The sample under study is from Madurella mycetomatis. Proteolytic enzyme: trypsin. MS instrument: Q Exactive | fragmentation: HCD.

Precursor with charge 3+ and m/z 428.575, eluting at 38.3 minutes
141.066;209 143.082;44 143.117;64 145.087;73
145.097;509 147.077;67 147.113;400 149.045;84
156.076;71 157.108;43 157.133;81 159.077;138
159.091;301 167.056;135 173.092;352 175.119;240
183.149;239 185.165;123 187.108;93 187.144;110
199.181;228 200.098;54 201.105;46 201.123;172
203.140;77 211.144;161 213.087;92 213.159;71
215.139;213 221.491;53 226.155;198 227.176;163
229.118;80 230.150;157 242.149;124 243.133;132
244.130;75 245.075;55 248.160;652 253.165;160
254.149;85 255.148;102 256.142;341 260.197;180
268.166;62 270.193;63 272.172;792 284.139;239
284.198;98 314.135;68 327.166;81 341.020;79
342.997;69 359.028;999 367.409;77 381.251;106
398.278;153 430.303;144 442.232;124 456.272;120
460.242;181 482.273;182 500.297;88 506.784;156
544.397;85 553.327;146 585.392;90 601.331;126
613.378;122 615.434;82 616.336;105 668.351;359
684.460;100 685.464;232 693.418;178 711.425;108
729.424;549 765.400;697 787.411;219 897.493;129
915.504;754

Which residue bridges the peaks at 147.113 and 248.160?
Measured gap 101.047 versus residue mass 101.048: a match to threonine (T).

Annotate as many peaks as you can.
y(1) (147.113); y(2) (248.160); y(4) (460.242); y(5) (616.336); y(6) (729.424); y(7) (915.504); y(8)++ (506.784); b(2) (159.077); y(2)-H2O (230.150); y(3)-H2O++ (173.092); y(4)-H2O (442.232); y(6)-H2O (711.425); y(7)-H2O (897.493); b(2)-H2O (141.066); b(3)-H2O (254.149); internal PDT (314.135); internal WLR (456.272); internal LRPD (482.273); internal PWLR (553.327); internal PWLRPD (765.400); Imm-W (159.091)

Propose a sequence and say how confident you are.
GTLPWLRPDTK
Assignment confidence: 99%
Other candidates: none